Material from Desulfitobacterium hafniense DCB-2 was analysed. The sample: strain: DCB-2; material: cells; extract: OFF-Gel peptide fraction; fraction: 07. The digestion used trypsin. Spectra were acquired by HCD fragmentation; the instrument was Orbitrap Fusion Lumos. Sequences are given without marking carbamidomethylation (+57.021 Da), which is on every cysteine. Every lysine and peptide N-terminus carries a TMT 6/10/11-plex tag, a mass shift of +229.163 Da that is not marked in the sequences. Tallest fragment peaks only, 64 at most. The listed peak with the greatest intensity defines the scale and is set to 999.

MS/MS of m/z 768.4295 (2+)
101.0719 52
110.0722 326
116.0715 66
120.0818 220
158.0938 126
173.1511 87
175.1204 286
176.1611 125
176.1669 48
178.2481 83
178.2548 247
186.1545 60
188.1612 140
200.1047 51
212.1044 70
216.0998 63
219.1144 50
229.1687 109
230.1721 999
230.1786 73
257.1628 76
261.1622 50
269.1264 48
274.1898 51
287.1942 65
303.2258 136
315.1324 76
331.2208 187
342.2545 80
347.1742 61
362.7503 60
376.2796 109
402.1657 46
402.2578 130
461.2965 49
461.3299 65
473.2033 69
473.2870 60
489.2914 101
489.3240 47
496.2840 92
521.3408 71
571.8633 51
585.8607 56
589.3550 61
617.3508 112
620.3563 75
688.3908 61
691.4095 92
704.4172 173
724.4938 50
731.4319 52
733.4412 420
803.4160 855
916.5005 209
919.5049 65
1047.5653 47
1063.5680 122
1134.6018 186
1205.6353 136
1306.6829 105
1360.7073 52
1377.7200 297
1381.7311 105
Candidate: TASQADIFAQVR 0.99
Monoisotopic mass: 1534.8306 Da
Mass error: +9.0 ppm
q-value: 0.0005
Precursor neutral mass: 1534.844 Da
Order taken from the database: none
Annotated peaks: 230.17 is cleaved tag | 803.42 is b6 | 733.44 is y6 | 175.12 is y1 | 120.08 is Imm-F | 916.50 is b7 | 331.22 is b1 | 1134.60 is b9 | 303.23 is a1 | 1205.64 is y11 | 402.26 is b2 | 158.09 is y1-NH3 | 1063.57 is b8 | 617.35 is b4 | 489.29 is b3 | 315.13 is internal QAD | 257.16 is y2-NH3 | 620.36 is y5 | 919.50 is y8 | 216.10 is internal SQ | 589.36 is a4 | 347.17 is internal FAQ | 688.39 is b5 | 473.29 is y4 | 101.07 is Imm-Q | 200.10 is internal QA | 274.19 is y2 | 219.11 is internal FA | 261.16 is internal IF | 461.30 is a3 | 1047.57 is y9 | 402.17 is internal SQAD